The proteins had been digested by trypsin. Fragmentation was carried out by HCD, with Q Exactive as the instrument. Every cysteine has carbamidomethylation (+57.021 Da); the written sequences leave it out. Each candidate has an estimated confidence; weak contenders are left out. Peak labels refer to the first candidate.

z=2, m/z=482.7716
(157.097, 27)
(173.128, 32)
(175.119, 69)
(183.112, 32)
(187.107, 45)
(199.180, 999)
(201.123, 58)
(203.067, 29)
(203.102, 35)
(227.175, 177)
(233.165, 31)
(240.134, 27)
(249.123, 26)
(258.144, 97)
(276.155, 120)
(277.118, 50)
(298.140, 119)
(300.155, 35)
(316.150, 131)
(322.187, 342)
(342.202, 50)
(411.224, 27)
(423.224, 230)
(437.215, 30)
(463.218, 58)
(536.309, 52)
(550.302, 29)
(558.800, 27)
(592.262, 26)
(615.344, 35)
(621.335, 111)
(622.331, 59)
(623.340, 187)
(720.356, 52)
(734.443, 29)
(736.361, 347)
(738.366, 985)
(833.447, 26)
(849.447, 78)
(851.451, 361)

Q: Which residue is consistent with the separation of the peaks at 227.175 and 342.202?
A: For a gap of 115.027, the match is aspartate (D), with residue mass 115.027.

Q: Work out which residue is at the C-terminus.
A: Lysine (K)

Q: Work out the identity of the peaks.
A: 276.155 y_2+ | 423.224 y_3+ | 536.309 y_4+ | 623.340 y_5+ | 738.366 y_6+ | 851.451 y_7+ | 227.175 b_2+ | 342.202 b_3+ | 258.144 y_2-H2O+ | 720.356 y_6-H2O+ | 833.447 y_7-H2O+ | 411.224 b_4-H2O+ | 199.180 a_2+ | 173.128 internal-SL-CO | 183.112 internal-SL-H2O | 201.123 internal-SL | 203.067 internal-DS | 249.123 internal-FE-CO | 277.118 internal-FE | 298.140 internal-LDS-H2O | 316.150 internal-LDS | 463.218 internal-DSLF

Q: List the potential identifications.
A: LLDSLFEK
Probability correct: 99%
Alternative assignments: none found

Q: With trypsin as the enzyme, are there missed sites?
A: No missed sites.

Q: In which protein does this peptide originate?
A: Adenylosuccinate synthetase (purA, O67321), residues 112 to 119.

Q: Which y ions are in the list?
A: y2, y3, y4, y5, y6 and y7.

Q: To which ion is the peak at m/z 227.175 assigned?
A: At m/z 227.175 the ion is b_2+, which denotes the first 2 residues (LL), charge 1+.